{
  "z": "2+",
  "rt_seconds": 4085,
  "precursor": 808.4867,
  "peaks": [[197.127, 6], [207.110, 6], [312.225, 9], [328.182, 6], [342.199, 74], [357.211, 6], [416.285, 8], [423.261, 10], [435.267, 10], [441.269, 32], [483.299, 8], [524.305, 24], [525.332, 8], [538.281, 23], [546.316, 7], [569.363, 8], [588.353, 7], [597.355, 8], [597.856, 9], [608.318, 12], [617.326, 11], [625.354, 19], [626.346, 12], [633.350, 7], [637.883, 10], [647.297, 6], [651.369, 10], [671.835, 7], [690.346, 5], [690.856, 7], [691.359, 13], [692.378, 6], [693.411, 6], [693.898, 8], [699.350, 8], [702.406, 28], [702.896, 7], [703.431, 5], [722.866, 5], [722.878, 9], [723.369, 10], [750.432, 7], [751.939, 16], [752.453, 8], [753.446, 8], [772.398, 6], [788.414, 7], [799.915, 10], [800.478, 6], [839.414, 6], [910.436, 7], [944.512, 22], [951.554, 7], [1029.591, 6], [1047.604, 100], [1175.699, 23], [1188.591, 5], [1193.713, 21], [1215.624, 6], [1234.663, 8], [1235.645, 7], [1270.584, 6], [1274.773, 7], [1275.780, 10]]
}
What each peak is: y3 (423.261); y4 (538.281); y5 (651.369); y6 (750.432); y9 (1047.604); y9^2 (524.305); y10 (1175.699); y10^2 (588.353); y11 (1274.773); y11^2 (637.883); y12^2 (702.406); y13^2 (751.939); b3 (342.199); b4 (441.269); b5 (569.363); b7 (753.446); b9^2 (483.299); b11 (1193.713); b11^2 (597.355); y5-H2O (633.350); y9-H2O (1029.591); y12-H2O^2 (693.411); y12-NH3^2 (693.898); int. VEV (328.182); int. EVK (357.211); int. PSLVID (625.354); b11^2 M+1 (597.856); y11 M+1 (1275.780)
Candidate peptides: {"LVEVKPSLVIDYLK": "confident"}
Mods: none
Formula: C77H130N16O21
Calculated monoisotopic mass: 1614.9596 Da
Matched intensity: 63%
Backbone bonds with an ion: 10 of 13
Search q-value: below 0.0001
Protein: Protein mono-ADP-ribosyltransferase PARP14 (PARP14, Q460N5)
Organism: Homo sapiens
Observed mass: 1614.959 Da

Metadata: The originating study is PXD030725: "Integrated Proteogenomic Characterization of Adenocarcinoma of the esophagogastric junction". The analysed material came from Homo sapiens. The sample: material: esophagogastric junction tissue. The protein sample was treated with trypsin for digestion. Instrument of acquisition: autoflex.